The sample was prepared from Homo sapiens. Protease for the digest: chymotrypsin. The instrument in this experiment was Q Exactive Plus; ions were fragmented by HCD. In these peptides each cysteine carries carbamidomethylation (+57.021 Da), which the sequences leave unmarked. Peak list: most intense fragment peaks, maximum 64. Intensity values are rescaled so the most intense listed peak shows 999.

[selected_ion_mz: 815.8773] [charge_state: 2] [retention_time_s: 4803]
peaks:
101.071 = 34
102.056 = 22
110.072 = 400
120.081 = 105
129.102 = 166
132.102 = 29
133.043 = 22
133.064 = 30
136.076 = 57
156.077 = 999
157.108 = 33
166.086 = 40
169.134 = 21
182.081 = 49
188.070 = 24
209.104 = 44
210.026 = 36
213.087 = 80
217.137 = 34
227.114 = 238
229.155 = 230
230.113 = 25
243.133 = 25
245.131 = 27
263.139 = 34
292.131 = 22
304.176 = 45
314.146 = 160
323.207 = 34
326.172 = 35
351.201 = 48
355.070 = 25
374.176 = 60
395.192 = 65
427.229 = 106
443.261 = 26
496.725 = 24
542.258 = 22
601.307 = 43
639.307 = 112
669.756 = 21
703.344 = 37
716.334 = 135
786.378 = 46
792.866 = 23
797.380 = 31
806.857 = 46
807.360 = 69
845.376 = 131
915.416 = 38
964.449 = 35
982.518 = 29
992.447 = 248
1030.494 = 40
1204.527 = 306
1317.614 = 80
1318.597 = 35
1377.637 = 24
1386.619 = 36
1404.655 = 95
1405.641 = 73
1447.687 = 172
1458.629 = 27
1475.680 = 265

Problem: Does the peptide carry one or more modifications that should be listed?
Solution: No.

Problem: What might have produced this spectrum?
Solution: RFPAEDEFPDLSAH [99%]

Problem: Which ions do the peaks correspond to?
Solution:
156.08  y1
227.11  y2
314.15  y3
427.23  y4
542.26  y5
639.31  y6
786.38  y7
915.42  y8
304.18  b2
601.31  b5
716.33  b6
845.38  b7
992.45  b8
496.73  b8++
1204.53  b10
1317.61  b11
1404.66  b12
1475.68  b13
209.10  y2-H2O
1386.62  b12-H2O
964.45  a8
1447.69  a13
807.36  parent-NH3++
213.09  int. PD
326.17  int. PDL
102.06  imm E
110.07  imm H
120.08  imm F

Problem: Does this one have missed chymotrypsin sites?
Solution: After L11; 1 in total.

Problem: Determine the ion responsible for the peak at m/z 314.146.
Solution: The ion y3 accounts for m/z 314.146: the last 3 residues (SAH), charge 1+.

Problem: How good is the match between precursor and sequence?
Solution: The calculated m/z is 815.8784, so the error is -1.4 ppm.